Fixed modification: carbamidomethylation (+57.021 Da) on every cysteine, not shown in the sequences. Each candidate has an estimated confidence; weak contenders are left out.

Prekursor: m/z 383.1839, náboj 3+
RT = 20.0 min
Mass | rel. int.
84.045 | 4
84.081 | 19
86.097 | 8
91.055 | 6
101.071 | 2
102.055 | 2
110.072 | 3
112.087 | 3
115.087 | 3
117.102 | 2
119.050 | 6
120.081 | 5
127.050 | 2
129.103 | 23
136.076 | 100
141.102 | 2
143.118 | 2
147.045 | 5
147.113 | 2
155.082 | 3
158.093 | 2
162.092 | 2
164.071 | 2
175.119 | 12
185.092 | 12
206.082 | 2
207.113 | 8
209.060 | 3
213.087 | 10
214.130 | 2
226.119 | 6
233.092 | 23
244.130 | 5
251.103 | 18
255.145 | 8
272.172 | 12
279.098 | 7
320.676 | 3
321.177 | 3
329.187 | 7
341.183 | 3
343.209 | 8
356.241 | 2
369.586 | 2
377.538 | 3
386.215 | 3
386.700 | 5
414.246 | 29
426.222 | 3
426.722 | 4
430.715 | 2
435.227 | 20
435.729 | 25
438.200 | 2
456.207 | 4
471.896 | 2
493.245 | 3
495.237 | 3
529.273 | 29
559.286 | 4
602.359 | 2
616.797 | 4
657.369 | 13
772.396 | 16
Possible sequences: {"YDPDKDAAPR": "secure, 99%"}
Modifications: none | Formula: C49H74N14O18 | Monoisotopic mass: 1146.5306 Da | Bond coverage: 8 of 9 | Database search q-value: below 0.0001 | Measured neutral mass: 1146.530 Da
Marked peaks:
84.081 Imm-K-NH3
112.087 Imm-R-NH3
136.076 Imm-Y
158.093 y1-NH3
175.119 y1
185.092 DP-CO internal
213.087 DP internal
244.130 DK internal
251.103 a2
255.145 y2-NH3
272.172 y2
279.098 b2
320.676 y6-NH3++
329.187 y6++
341.183 PDK internal
343.209 y3
386.700 y7++
414.246 y4
426.222 y8-H2O++
435.227 y8++
456.207 DPDK internal
529.273 y5
657.369 y6
772.396 y7

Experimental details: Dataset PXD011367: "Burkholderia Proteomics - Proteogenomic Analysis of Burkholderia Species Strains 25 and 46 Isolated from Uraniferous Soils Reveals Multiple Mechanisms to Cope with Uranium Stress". The sample was prepared from Burkholderia sp. H5.7(2011). Experimental condition: strain: SRS-46; genome: SAMN08567954; material: cells; treatment: untreated (no uranium); dose: 0 µM uranium; time: 1 day; medium: 4 M medium with 0.04% yeast extract. Digestion of the proteins employed trypsin. Analysis was carried out on Q Exactive.